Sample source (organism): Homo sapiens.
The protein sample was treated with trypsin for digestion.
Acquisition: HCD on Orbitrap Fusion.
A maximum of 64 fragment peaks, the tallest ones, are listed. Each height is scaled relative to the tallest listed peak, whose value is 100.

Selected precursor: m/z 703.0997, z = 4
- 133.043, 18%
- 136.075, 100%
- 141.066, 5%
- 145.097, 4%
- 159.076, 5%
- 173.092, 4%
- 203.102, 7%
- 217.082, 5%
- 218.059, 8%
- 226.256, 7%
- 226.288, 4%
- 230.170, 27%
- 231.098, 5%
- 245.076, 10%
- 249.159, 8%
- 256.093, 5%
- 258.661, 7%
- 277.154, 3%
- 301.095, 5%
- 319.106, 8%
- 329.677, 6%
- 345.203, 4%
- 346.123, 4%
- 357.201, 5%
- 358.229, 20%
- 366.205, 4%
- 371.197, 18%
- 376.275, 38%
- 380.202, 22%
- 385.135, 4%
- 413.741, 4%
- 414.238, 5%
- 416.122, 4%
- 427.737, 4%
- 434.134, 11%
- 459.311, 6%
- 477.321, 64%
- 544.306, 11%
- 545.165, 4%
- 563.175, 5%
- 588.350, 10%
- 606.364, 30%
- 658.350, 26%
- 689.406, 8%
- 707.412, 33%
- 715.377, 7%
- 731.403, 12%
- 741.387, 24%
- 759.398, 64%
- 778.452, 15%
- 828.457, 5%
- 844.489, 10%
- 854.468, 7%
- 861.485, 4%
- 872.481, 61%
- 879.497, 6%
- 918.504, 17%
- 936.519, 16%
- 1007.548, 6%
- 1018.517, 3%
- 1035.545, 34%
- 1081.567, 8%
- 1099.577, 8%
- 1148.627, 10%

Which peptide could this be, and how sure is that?
(tmt)-QWNTLYLC(cam)GTDEYGTATETK(tmt)
P(correct): 0.99
Not ruled out: none

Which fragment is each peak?
- 133.04: imm(C(cam))
- 136.08: imm(Y)
- 141.07: int GT-H2O
- 145.10: int TA-CO
- 159.08: int GT
- 173.09: int TA
- 203.10: int TE-CO
- 217.08: int TD
- 218.06: int C(cam)G
- 230.17: whole tag
- 231.10: int TE
- 245.08: int DE
- 249.16: int LY-CO
- 277.15: int LY
- 301.10: int C(cam)GT-H2O
- 319.11: int C(cam)GT
- 345.20: y4-H2O++
- 346.12: int TDE
- 358.23: b1
- 376.28: y1
- 434.13: int C(cam)GTD
- 459.31: y2-H2O
- 477.32: y2
- 544.31: b2
- 588.35: y3-H2O
- 606.36: y3
- 658.35: b3
- 689.41: y4-H2O
- 707.41: y4
- 731.40: a4
- 741.39: b4-H2O
- 759.40: b4
- 778.45: y5
- 844.49: a5
- 854.47: b5-H2O
- 861.49: y6-H2O
- 872.48: b5
- 879.50: y6
- 918.50: y7-H2O
- 936.52: y7
- 1007.55: a6
- 1018.52: b6-NH3
- 1035.55: b6
- 1081.57: y8-H2O
- 1099.58: y8
- 1148.63: b7

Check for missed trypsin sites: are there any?
No.